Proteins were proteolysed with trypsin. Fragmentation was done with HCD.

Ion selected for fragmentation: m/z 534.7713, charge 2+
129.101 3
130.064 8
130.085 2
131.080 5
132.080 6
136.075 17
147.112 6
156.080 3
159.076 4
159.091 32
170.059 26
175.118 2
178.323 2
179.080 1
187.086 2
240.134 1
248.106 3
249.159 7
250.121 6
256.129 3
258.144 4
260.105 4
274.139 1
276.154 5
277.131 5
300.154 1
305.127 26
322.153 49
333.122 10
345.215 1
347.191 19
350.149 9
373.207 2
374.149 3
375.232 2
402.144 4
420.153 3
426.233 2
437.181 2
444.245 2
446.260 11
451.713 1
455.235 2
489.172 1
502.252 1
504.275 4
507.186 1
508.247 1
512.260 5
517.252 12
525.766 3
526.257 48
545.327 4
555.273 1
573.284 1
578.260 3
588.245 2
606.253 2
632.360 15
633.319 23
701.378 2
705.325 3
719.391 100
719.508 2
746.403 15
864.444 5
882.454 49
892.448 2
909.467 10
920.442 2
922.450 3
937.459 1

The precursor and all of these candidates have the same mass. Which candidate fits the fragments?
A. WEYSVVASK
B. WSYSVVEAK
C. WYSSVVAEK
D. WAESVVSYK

Choice C (WYSSVVAEK).

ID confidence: confident, 99%
Ion assignments: 147.11 -> y1 | 276.15 -> y2 | 347.19 -> y3 | 446.26 -> y4 | 545.33 -> y5 | 632.36 -> y6 | 719.39 -> y7 | 882.45 -> y8 | 350.15 -> b2 | 437.18 -> b3 | 129.10 -> y1-H2O | 130.09 -> y1-NH3 | 258.14 -> y2-H2O | 701.38 -> y7-H2O | 864.44 -> y8-H2O | 322.15 -> a2 | 525.77 -> precursor-H2O++ | 526.26 -> precursor-NH3++ | 256.13 -> int SSV-H2O | 274.14 -> int SSV | 300.15 -> int VAE | 373.21 -> int SSVV | 136.08 -> imm(Y) | 159.09 -> imm(W)